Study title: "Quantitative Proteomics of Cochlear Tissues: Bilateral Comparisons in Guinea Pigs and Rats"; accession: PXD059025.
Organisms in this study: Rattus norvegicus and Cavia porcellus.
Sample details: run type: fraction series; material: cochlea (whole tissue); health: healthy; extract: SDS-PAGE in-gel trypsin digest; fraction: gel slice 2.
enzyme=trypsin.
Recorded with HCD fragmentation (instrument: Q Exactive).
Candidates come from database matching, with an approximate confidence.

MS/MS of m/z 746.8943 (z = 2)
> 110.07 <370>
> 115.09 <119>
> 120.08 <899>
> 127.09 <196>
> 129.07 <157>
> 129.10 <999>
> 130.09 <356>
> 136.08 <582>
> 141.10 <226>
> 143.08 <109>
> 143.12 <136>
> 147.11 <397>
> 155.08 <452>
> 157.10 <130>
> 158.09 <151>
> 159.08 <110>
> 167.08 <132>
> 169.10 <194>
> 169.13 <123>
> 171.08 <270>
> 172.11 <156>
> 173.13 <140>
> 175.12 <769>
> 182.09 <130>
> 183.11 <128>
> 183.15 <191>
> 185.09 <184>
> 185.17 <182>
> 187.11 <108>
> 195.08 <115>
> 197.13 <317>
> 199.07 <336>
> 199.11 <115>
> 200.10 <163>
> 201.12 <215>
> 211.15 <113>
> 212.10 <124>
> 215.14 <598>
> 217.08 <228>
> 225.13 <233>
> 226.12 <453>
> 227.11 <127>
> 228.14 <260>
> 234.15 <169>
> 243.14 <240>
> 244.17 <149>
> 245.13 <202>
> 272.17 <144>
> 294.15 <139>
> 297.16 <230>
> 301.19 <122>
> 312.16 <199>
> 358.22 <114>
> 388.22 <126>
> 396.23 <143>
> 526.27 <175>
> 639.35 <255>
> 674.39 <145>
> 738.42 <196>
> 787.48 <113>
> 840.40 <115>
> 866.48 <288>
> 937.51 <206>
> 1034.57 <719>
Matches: {"ELSEPAGAVIYTSR": "very high"}
Modified residues: none | Calculated mass: 1491.7569 Da | Precursor error: +11.5 ppm | Bond coverage: 8 of 13 | Source protein: Phosphoribosylformylglycinamidine synthase (Pfas, D4AB17) | Protein positions: 528-541 | Species: Rattus norvegicus | Observed mass: 1491.774 Da
Annotated peaks: y1 +R at 175.12 | y4 +YTS at 526.27 | y5 +I at 639.35 | y6 +V at 738.42 | y8 +GA at 866.48 | y9 +A at 937.51 | y10 +P at 1034.57 | b2 +EL at 243.14 | y1-NH3 at 158.09 | y2-NH3 at 245.13 | y7-H2O^2 at 396.23 | b2-H2O at 225.13 | b3-H2O at 312.16 | a2 at 215.14 | AGA internal at 200.10 | PAG internal at 226.12 | GAV internal at 228.14 | PAGA internal at 297.16 | imm(Y) at 136.08